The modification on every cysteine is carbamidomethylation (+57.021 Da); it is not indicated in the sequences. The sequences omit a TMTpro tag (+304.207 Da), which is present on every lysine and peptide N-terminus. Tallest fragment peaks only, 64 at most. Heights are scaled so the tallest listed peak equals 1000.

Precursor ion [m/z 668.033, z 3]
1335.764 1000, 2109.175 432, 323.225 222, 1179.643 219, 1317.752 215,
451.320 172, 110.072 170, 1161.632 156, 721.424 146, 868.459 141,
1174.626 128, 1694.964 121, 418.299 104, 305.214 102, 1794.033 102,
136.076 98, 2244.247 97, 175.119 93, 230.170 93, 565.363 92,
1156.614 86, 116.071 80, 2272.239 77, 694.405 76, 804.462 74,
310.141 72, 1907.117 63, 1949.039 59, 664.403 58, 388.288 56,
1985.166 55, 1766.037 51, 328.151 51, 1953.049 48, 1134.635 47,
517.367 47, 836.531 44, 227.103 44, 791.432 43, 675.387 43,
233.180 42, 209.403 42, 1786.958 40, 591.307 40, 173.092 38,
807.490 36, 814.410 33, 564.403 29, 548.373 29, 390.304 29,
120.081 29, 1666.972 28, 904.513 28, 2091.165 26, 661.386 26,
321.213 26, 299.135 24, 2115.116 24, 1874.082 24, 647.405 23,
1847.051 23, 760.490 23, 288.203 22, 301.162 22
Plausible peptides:
- IVM[Oxidation]GM[Oxidation]PETLENK [0.99]
Elemental formula: C74[13C]14H150N16[15N]4O27S2; Intensity explained: 19%; Bond coverage: 9 of 11; Observed mass: 2001.077 Da
Peak labels: {"y1": 451.320, "b4": 721.424, "b5": 868.459, "b1": 418.299, "whole tag": 305.214, "y2": 565.363, "y3": 694.405, "b5-CH4SO": 804.462, "b3": 664.403, "y7": 1134.635, "b2": 517.367, "y4": 807.490, "a1": 390.304}

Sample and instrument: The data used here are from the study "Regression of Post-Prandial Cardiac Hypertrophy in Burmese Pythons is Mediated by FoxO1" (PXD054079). The sample comes from Python bivittatus. Sample details: material: heart ventricle tissue; mixed: pooled feeding timepoints (TMT multiplex). The proteins were cleaved with trypsin. The peptides were measured on Q Exactive HF-X. Charge deconvolution was applied to those fragments whose charge was readable.